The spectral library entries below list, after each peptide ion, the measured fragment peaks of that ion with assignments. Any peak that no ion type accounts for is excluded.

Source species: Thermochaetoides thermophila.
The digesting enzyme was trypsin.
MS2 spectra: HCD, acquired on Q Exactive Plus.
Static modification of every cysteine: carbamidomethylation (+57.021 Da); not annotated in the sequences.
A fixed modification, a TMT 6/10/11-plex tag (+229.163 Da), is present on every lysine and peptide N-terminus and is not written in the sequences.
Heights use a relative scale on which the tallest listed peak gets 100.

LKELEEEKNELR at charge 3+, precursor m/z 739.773
175.118 57 y1
230.169 67 cleaved tag
288.202 63 y2
343.253 11 b1
444.775 10 y5++
509.296 15 y6++
573.820 15 y7++
600.864 9 b6++
694.882 16 y9++
733.768 18 precursor-H2O+++
734.099 100 precursor-NH3+++
829.551 11 b3
901.033 8 b9++
938.030 14 y11++
965.558 78 b10++
1022.092 33 b11++
1071.677 11 b5
1200.721 9 b6
Estimated probability: 0.99

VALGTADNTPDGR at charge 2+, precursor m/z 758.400
112.086 3 imm R-NH3
158.092 5 y1-NH3
175.118 11 y1
215.113 5 y2-NH3
230.169 45 cleaved tag
232.140 100 y2
301.243 28 a1
329.237 45 b1
372.279 4 a2
400.274 45 b2
427.192 16 y4-NH3
444.219 12 y4
485.362 5 a3
513.358 25 b3
545.265 4 y5
570.379 13 b4
642.281 5 y6-NH3
659.309 68 y6
671.427 13 b5
742.465 9 b6
749.394 20 precursor-H2O++
774.336 3 y7
845.374 8 y8
857.491 64 b7
946.417 8 y9
971.534 20 b8
1003.441 37 y10
1044.589 8 a9
1054.570 4 b9-H2O
1072.582 21 b9
1116.525 28 y11
1170.539 3 y12-NH3
1187.561 63 y12
1284.660 37 b11
Estimated probability: 0.99

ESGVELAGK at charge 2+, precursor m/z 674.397
230.169 100 cleaved tag
331.218 17 a1
359.212 39 b1
376.274 39 y1
418.248 7 a2
433.295 49 y2
446.243 14 b2
503.265 20 b3
504.333 34 y3
574.337 9 a4
602.334 33 b4
617.415 33 y4
665.392 40 precursor-H2O++
703.382 13 a5
728.446 9 y5-H2O
731.377 58 b5
746.462 35 y5
816.465 7 a6
844.458 29 b6
845.533 7 y6
902.550 24 y7
915.499 33 b7
972.516 9 b8
989.580 52 y8
Estimated probability: 0.99

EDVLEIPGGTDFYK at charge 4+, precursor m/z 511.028
102.055 4 imm E
120.080 27 imm F
136.075 29 imm Y
155.081 8 internal PG
212.102 8 internal PGG
215.138 3 internal LE-CO
230.169 7 cleaved tag
243.133 3 internal LE
270.172 4 y2++
313.150 6 internal PGGT
331.124 2 internal GGTD
359.211 2 b1
376.274 65 y1
428.176 33 internal PGGTD
474.238 23 b2
539.338 48 y2
545.312 3 a3
548.288 4 y8-H2O++
557.291 20 y8++
573.306 39 b3
575.245 5 internal PGGTDF
658.395 2 a4
686.395 47 b4
787.438 9 a5
801.433 10 y4
815.433 100 b5
900.522 3 a6
902.477 3 y5
928.517 22 b6
959.502 5 y6
998.515 2 y7-H2O
1016.522 13 y7
Estimated probability: 0.99

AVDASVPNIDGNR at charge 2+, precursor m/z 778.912
158.092 5 y1-NH3
175.118 23 y1
212.103 8 internal PN
230.170 46 cleaved tag
272.135 5 y2-NH3
273.212 13 a1
301.206 33 b1
346.182 100 y3
372.280 7 a2
400.274 15 b2
440.213 9 internal PNID
515.301 62 b3
586.339 16 b4
655.358 8 b5-H2O
673.370 45 b5
744.443 14 a6
754.428 22 b6-H2O
768.363 11 y7-NH3
769.912 11 precursor-H2O++
772.439 62 b6
785.387 37 y7
884.461 7 y8
971.488 13 y9
1042.525 60 y10
1096.618 4 b9
1157.553 18 y11
1211.646 22 b10
1256.620 17 y12
Estimated probability: 0.99

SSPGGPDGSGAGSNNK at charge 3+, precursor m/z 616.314
145.060 6 internal GS
184.071 6 internal SN-H2O
202.082 5 internal SN
213.086 21 internal PD
230.170 27 cleaved tag
270.108 27 internal GPD
317.201 6 b1
327.129 5 internal GGPD
365.705 6 y5-H2O++
366.197 5 y5-NH3++
376.274 35 y1
404.233 34 b2
424.182 6 internal PGGPD
473.290 7 a3
490.317 45 y2
558.307 54 b4
587.334 20 y3-NH3
604.360 45 y3
674.365 6 y4-NH3
691.392 35 y4
730.403 11 y5-H2O
731.388 20 y5-NH3
748.413 100 y5
802.426 4 y6-NH3
819.451 19 y6
827.408 41 b7
859.446 7 y7-NH3
876.472 29 y7
884.429 20 b8
943.466 7 a9
953.450 4 b9-H2O
963.504 6 y8
971.461 19 b9
1010.473 7 b10-H2O
1020.527 5 y9
1028.482 23 b10
1071.526 5 a11
1099.520 13 b11
1156.543 5 b12
Estimated probability: 0.99